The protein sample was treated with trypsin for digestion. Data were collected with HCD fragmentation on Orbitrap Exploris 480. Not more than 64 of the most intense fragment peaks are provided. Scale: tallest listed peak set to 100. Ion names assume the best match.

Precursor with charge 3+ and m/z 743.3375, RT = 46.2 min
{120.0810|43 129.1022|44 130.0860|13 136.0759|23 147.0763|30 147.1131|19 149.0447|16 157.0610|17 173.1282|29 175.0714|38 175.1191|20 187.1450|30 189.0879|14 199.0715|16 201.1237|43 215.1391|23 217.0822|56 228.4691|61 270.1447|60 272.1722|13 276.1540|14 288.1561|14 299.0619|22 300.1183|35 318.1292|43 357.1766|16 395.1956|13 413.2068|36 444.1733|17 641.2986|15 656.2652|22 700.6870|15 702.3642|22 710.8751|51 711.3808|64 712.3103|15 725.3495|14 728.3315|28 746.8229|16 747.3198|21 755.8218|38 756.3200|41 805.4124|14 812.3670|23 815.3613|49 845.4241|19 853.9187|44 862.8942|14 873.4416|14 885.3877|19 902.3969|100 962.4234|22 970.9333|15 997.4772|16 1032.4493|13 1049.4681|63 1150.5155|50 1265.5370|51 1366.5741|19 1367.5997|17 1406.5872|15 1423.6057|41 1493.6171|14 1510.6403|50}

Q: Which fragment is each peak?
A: y1 (147.1131), y2 (276.1540), y3 (413.2068), y5 (641.2986), y6 (728.3315), y7 (815.3613), y8 (902.3969), y9 (1049.4681), y10 (1150.5155), y11 (1265.5370), y12 (1366.5741), y13 (1423.6057), y13++ (712.3103), y14 (1510.6403), y14++ (755.8218), y15++ (812.3670), y16++ (862.8942), y18++ (970.9333), b2 (175.0714), b3 (288.1561), y1-H2O (129.1022), y1-NH3 (130.0860), y9-NH3 (1032.4493), y13-NH3 (1406.5872), y14-NH3 (1493.6171), y14-H2O++ (746.8229), y14-NH3++ (747.3198), y18-NH3++ (962.4234), b2-H2O (157.0610), b3-H2O (270.1447), b4-H2O (357.1766), a2 (147.0763), internal SI-CO (173.1282), internal TL-CO (187.1450), internal SE-CO (189.0879), internal SE-H2O (199.0715), internal SI (201.1237), internal TL (215.1391), internal SE (217.0822), internal SET-H2O (300.1183), internal SET (318.1292), Imm-F (120.0810), y14++ 13C (756.3200)

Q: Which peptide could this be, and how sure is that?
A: SSISETLSGTDTFSSSNNHEK (very high, 99%)

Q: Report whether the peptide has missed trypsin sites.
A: Missed cleavages: none.

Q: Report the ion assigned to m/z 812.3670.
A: The ion y15++ gives the peak at m/z 812.3670; it corresponds to the last 15 residues (LSGTDTFSSSNNHEK), charge 2+.

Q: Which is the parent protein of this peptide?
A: Cell division cycle-associated protein 2 (CDCA2, Q69YH5), residues 474 to 494.

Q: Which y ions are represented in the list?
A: y1, y2, y3, y5, y6, y7, y8, y9, y10, y11, y12, y13, y14, y15, y16 and y18.